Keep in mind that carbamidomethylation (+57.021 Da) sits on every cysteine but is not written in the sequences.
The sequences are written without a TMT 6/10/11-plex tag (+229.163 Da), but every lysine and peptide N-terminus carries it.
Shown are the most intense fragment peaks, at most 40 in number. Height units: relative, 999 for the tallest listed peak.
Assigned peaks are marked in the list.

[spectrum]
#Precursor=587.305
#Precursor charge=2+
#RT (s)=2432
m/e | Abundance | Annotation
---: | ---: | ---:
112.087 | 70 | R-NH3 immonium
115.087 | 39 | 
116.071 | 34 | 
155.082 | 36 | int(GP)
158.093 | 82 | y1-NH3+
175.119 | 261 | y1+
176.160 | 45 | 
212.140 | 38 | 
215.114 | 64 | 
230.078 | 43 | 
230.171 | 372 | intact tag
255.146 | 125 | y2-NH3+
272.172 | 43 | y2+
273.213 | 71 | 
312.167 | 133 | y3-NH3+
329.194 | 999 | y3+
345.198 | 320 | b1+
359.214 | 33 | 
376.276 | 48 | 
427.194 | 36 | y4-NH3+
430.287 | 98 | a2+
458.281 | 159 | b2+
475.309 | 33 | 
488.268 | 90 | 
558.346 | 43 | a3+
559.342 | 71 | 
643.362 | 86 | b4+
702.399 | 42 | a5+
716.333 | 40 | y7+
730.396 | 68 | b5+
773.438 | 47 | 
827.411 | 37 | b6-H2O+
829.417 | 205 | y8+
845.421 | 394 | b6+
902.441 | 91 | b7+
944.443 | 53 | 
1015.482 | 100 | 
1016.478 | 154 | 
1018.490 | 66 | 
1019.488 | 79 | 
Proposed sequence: DLQGSDGPR
Confidence: 0.99
Not ruled out: none
Mods: only the fixed ones
Elemental formula: C45[13C]4H81N14[15N]O18
Cleavages seen: 7 of 8
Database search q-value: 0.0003
Source protein: E3 ubiquitin-protein ligase RSP5 (RSP5, P39940)
Species: Saccharomyces cerevisiae
Observed mass: 1172.595 Da

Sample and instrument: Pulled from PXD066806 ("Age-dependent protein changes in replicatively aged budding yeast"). Species: Saccharomyces cerevisiae. The study asks which nuclear proteins change in abundance in the earliest stages of replicative aging in budding yeast. Nuclei from young daughter cells (about 0-2 generations) and moderately aged mother cells (about 6-7 generations) from mini-chemostat aging devices were compared by TMT proteomics, with 5 biological replicates per group multiplexed together. Nuclei isolated with a kit, bead-beaten in urea buffer, reduced, alkylated, methanol/chloroform precipitated, trypsin digested, C18 desalted, TMT labelled and pooled; nano C18 LC, 2 h gradient, Q Exactive HF-X, HCD MS2. The sample: strain: BY4743 (diploid); material: isolated nuclei. The peptides result from digestion with trypsin.